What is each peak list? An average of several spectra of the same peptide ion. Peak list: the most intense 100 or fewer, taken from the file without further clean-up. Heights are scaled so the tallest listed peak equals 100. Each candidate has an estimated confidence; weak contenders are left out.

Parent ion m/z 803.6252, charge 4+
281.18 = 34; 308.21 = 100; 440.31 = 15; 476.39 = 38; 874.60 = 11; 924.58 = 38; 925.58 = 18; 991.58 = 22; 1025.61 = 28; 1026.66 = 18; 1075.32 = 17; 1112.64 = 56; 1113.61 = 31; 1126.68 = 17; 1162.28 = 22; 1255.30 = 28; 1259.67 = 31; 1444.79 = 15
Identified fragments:
476.39	y4
924.58	y8
1025.61	y9
1112.64	y10
1259.67	y11
1444.79	y13
1075.32	y19²⁺
308.21	b2
925.58	y8 13C
1026.66	y9 13C
1113.61	y10 13C
Likeliest peptide: C[+57.0215]FVGGLAWATDDHSLHNAFSTYGEVLESK
ID confidence: 90%
Close rivals: nothing close
Share of listed intensity explained: 72%
Bond coverage: 8 of 28
Order not shown by the fragments: C1-F2, V3-T10, D11-H16, N17-A18, Y22-V25, L26-K29

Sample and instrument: Species sampled: Zea mays. Which fragmentation method? HCD. Fragment masses are of low resolution, good to about 0.5 m/z.